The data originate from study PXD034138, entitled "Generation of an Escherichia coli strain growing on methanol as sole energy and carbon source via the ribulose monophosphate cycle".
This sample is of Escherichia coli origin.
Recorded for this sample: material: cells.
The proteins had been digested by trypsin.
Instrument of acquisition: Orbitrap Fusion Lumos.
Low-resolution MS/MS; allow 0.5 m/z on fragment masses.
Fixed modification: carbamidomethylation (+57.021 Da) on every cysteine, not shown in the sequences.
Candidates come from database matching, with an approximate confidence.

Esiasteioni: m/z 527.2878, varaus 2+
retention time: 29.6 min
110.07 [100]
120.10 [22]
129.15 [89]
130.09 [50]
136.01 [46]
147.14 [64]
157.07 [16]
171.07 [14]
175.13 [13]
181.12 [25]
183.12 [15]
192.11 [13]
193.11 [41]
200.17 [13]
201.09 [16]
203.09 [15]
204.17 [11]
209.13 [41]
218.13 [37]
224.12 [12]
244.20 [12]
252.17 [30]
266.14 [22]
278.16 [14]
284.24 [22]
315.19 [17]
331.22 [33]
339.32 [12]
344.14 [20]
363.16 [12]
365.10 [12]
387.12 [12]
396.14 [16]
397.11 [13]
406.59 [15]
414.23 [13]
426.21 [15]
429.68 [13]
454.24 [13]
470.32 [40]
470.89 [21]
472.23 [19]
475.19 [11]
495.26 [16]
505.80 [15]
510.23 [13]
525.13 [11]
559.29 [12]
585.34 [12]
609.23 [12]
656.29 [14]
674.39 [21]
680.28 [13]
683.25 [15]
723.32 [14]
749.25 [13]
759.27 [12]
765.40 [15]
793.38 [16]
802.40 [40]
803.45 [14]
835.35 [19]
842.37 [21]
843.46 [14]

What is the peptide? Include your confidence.
(+43.01)-AHKDLDLAK
Confidence: fairly confident
Other contenders: none in contention

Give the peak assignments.
147.14 (y1 +K); 218.13 (y2 +A); 331.22 (y3 +L); 559.29 (y5 +LD); 674.39 (y6 +D); 802.40 (y7 +K); 470.32 (y8^2 +H); 252.17 (b2 +(+43.01)-AH); 495.26 (b4 +KD); 723.32 (b6 +LD); 129.15 (y1-H2O); 200.17 (y2-H2O); 201.09 (y2-NH3); 363.16 (b3-NH3); 224.12 (a2); 110.07 (imm. H); 803.45 (y7 isotope)

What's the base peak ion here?
m/z 110.07, ion imm. H, the immonium ion of histidine.

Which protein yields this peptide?
ATP synthase subunit b (atpF, P0ABA2), residues 50 to 58.